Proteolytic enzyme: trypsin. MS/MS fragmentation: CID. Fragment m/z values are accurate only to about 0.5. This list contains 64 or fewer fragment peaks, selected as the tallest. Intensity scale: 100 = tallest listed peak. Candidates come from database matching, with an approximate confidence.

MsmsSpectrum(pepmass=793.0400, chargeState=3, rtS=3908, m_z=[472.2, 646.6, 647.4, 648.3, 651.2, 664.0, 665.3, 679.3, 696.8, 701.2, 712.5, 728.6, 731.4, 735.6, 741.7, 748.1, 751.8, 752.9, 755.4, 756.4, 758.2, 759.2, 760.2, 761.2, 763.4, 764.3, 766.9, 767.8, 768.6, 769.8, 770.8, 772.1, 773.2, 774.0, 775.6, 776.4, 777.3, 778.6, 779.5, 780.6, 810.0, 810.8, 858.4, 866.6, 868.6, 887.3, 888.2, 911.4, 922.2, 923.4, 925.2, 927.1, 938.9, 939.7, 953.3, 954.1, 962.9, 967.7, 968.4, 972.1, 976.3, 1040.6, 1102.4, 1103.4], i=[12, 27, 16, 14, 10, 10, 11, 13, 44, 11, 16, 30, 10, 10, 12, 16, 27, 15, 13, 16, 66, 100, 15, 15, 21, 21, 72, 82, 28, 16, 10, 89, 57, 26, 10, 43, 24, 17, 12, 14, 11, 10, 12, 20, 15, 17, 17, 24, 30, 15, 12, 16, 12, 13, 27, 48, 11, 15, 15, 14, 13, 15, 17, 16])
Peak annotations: -
Peptide candidates: no peptide assigned